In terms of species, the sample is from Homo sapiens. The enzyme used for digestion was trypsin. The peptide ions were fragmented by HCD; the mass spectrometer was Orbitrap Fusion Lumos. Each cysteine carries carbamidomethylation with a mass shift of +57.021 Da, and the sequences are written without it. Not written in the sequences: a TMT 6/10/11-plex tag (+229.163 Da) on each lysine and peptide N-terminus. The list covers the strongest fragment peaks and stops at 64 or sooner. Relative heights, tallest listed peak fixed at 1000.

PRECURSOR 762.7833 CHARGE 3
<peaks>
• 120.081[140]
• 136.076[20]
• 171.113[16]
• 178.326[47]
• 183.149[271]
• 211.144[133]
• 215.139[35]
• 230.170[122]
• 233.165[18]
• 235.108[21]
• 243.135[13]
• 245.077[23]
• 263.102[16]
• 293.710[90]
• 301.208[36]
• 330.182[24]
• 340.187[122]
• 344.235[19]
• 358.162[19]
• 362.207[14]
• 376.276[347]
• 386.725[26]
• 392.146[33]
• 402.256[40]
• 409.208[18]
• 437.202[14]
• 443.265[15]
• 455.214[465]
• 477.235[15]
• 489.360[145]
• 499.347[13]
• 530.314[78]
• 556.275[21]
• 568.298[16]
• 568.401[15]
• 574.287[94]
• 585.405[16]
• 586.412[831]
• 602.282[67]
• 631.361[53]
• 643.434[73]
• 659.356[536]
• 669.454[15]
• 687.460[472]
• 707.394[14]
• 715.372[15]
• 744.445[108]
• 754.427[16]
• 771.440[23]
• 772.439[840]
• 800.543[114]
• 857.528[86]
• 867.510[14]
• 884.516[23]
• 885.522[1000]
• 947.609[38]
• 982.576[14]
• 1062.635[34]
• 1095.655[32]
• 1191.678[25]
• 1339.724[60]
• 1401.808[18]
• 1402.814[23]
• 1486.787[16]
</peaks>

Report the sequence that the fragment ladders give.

Precursor at m/z 762.7833 and 3+, hence neutral mass 2285.328 Da.

y ladder, read from the C-terminal end, beginning with water plus a proton (19.018):
y1 376.276: +357.258 = K(+229.16)
y2 489.360: +113.084 = L/I
y3 586.412: +97.052 = P
y4 687.460: +101.048 = T
y5 800.543: +113.083 = L/I
y6 947.609: +147.066 = F
y7 1062.635: +115.026 = D
y8 1191.678: +129.043 = E
y10 1401.808: +210.130 = a gap that could be L/I + P
The gap from the last y ion to the whole peptide (MH+) is 884.53, which corresponds to a stretch that the mass alone does not identify

b ions, from the N-terminus, starting at a proton (1.007):
b1 301.208: +300.201 = A with the terminal +229.16
b2 402.256: +101.048 = T
b3 530.314: +128.058 = Q
b4 659.356: +129.042 = E
b5 772.439: +113.083 = L/I
b6 885.522: +113.083 = L/I
b7 982.576: +97.054 = P
b8 1095.655: +113.079 = L/I
b10 1339.724: +244.069 = a gap that could be D + E, or M(+15.99) + P
b11 1486.787: +147.063 = F

The peptide assignment is ATQELIPIEDFITPLK, for which the calculated mass is 2285.329 Da. Caveat: nothing in these steps tells L from I.

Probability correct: 99%
Annotation: b6 at 885.522 | b5 at 772.439 | y3 at 586.412 | b4 at 659.356 | y4 at 687.460 | internal-PIED at 455.214 | y1 at 376.276 | internal-IP-CO at 183.149 | y2 at 489.360 | immonium F at 120.081 | internal-IP at 211.144 | cleaved tag at 230.170 | internal-PIE at 340.187 | y5 at 800.543 | a5 at 744.445 | y3(2+) at 293.710 | a6 at 857.528 | b3 at 530.314 | internal-PIEDF at 602.282 | b10 at 1339.724 | a4 at 631.361 | b2 at 402.256 | y6 at 947.609 | b1 at 301.208 | internal-IT at 215.139 | y7 at 1062.635 | internal-EDF at 392.146 | b8 at 1095.655 | y8 at 1191.678 | y10 iso1 at 1402.814 | internal-ED at 245.077 | internal-DF-CO at 235.108 | y4(2+) at 344.235 | internal-IED at 358.162 | y10 at 1401.808 | internal-DF at 263.102 | b11 at 1486.787 | b5-H2O at 754.427 | internal-DFIT at 477.235 | y4-H2O at 669.454 | y3-H2O at 568.401 | b6-H2O at 867.510 | internal-FIT at 362.207 | b7 at 982.576 | internal-EL at 243.135